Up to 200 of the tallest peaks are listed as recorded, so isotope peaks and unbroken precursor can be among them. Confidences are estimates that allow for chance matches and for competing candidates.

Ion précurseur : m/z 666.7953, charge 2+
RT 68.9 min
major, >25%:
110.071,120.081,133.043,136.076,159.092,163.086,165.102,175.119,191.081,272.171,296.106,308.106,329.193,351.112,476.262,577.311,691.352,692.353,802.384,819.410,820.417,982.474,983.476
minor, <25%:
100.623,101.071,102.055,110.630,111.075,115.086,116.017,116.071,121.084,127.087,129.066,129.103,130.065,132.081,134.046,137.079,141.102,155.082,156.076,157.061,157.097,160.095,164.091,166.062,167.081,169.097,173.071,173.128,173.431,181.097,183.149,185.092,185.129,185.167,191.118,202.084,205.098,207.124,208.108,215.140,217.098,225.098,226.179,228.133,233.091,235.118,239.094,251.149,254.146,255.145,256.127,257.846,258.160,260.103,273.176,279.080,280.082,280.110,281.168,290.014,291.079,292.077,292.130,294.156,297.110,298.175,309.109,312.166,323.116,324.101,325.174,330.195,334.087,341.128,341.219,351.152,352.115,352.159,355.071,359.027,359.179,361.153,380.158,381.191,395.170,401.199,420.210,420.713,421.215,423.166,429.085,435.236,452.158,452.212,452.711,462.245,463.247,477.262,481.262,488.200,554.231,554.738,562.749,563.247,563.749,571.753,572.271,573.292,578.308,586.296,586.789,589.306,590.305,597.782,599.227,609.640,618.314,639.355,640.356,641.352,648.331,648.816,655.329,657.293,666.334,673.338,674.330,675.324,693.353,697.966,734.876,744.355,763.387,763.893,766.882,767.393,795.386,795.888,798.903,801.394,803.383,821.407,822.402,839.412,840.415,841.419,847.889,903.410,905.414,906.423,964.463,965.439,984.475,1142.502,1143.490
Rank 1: [Carbamyl]-FC[Carbamidomethyl]YQNTFGPR (confident)
Modifications: carbamylation on the N-terminus and carbamidomethylation on C2; Elemental formula: C59H81N17O17S; Monoisotopic mass: 1331.5717 Da; Error: +3.3 ppm; Share of listed intensity explained: 61%; From protein: Zinc finger protein with KRAB and SCAN domains 1 (ZKSCAN1, P17029); Location: 62-71; Measured neutral mass: 1331.576 Da; Residues the ladder does not order: none
Interpreted peaks:
101.071 → imm Q
120.081 → imm F
121.084 → imm F M+1
127.087 → internal-GP-CO
133.043 → imm C(cam)
134.046 → imm C(cam) M+1
136.076 → imm Y
137.079 → imm Y M+1
155.082 → internal-GP
163.086 → a1
164.091 → a1 M+1
175.119 → y1
191.081 → b1
205.098 → internal-FG
255.145 → y2-NH3
272.171 → y2
273.176 → y2 M+1
292.130 → internal-YQ
296.106 → internal-C[Carbamidomethyl]Y-CO
297.110 → internal-C[Carbamidomethyl]Y-CO M+1
312.166 → y3-NH3
323.116 → a2
324.101 → internal-C[Carbamidomethyl]Y
329.193 → y3
330.195 → y3 M+1
351.112 → b2
352.115 → b2 M+1
401.199 → y7-H2O(2+)
452.158 → internal-C[Carbamidomethyl]YQ
476.262 → y4
477.262 → y4 M+1
562.749 → y9-H2O(2+)
563.247 → y9-NH3(2+)
563.749 → y9-NH3(2+) M+1
571.753 → y9(2+)
577.311 → y5
673.338 → y6-H2O
674.330 → y6-NH3
691.352 → y6
692.353 → y6 M+1
693.353 → y6 M+2
801.394 → y7-H2O
802.384 → y7-NH3
803.383 → y7-NH3 M+1
819.410 → y7
820.417 → y7 M+1
964.463 → y8-H2O
965.439 → y8-NH3
982.474 → y8
983.476 → y8 M+1
984.475 → y8 M+2
1142.502 → y9

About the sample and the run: Sample from Homo sapiens. Peptides were generated by digestion with trypsin. Fragmentation was done with HCD.